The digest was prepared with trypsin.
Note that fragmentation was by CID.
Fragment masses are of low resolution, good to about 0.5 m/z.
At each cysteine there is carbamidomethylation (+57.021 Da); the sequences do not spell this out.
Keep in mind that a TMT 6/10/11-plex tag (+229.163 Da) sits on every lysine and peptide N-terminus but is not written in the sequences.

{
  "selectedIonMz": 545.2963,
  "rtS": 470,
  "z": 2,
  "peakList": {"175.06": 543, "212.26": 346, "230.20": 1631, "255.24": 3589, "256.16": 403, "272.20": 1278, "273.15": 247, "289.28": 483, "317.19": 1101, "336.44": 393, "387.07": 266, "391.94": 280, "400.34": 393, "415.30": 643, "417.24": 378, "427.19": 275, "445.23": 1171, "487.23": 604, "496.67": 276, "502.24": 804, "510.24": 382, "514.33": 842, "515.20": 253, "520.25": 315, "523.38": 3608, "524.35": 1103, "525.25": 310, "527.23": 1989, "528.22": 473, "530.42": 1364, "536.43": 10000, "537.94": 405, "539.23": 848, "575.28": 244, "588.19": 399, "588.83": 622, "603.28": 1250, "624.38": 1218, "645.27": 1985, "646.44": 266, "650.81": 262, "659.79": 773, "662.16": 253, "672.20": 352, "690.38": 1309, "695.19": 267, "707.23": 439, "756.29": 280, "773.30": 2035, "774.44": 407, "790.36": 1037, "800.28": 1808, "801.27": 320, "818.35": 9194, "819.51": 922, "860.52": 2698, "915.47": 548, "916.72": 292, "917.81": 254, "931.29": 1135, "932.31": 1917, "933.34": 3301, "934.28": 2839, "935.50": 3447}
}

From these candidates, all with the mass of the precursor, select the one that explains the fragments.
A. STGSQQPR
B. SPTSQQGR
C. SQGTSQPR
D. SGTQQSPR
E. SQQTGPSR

Candidate C: SQGTSQPR. Matched ions (b and y): 12 for A, 7 for B, 15 for C, 9 for D and 7 for E.

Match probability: 0.99
Identified fragments: precursor-H2O^2 (536.43), b6 (818.35), y7 (773.30), y6 (645.27), b6-H2O (800.28), b5 (690.38), y2 (272.20), b4 (603.28), b2 (445.23), b1 (317.19), a6 (790.36), b6 13C (819.51), b3 (502.24), y4 (487.23), b7 (915.47), y1 (175.06), a1 (289.28), y7 13C (774.44), y5 (588.19), y3 (400.34), a2 (417.24), y7-NH3 (756.29), b2-H2O (427.19), y6 13C (646.44), a4 (575.28)